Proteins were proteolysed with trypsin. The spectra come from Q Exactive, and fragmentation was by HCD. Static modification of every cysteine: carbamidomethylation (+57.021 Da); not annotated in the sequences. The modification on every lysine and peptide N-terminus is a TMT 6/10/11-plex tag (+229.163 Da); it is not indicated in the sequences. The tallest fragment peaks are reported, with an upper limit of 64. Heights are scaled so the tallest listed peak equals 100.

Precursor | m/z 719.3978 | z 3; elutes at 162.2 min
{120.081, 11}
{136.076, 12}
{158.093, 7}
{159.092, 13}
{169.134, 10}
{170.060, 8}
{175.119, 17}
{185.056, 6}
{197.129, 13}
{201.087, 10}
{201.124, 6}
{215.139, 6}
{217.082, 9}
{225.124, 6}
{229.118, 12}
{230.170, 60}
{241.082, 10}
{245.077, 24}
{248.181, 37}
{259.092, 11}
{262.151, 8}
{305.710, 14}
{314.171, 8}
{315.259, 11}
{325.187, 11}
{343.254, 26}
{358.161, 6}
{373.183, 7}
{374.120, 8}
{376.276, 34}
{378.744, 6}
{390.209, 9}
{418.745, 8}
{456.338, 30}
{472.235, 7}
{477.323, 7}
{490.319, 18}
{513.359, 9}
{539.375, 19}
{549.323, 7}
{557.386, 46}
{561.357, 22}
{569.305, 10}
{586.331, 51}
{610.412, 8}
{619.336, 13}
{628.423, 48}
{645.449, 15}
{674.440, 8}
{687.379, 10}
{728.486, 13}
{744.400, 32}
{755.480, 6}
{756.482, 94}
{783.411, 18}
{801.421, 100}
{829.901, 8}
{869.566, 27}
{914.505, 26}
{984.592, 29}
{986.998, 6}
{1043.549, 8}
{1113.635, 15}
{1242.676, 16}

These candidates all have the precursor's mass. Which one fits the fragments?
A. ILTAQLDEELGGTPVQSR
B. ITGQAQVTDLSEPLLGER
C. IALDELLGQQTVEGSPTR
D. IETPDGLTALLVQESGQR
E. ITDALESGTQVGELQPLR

A fits best. b and y ion matches: 18 for A, 2 for B, 2 for C, 2 for D and 2 for E.

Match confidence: 99%
Fragment ions: 175.119 -> y1, 262.151 -> y2, 390.209 -> y3, 586.331 -> y5, 687.379 -> y6, 744.400 -> y7, 801.421 -> y8, 914.505 -> y9, 1043.549 -> y10, 343.254 -> b1, 456.338 -> b2, 557.386 -> b3, 628.423 -> b4, 756.482 -> b5, 869.566 -> b6, 984.592 -> b7, 1113.635 -> b8, 1242.676 -> b9, 158.093 -> y1-NH3, 373.183 -> y3-NH3, 569.305 -> y5-NH3, 783.411 -> y8-H2O, 539.375 -> b3-H2O, 610.412 -> b4-H2O, 315.259 -> a1, 728.486 -> a5, 169.134 -> int. PV-CO, 197.129 -> int. PV, 201.124 -> int. LD-CO, 215.139 -> int. LT, 217.082 -> int. DE-CO, 229.118 -> int. LD, 241.082 -> int. EE-H2O, 245.077 -> int. DE, 259.092 -> int. EE, 325.187 -> int. PVQ, 358.161 -> int. LDE, 374.120 -> int. DEE, 230.170 -> whole tag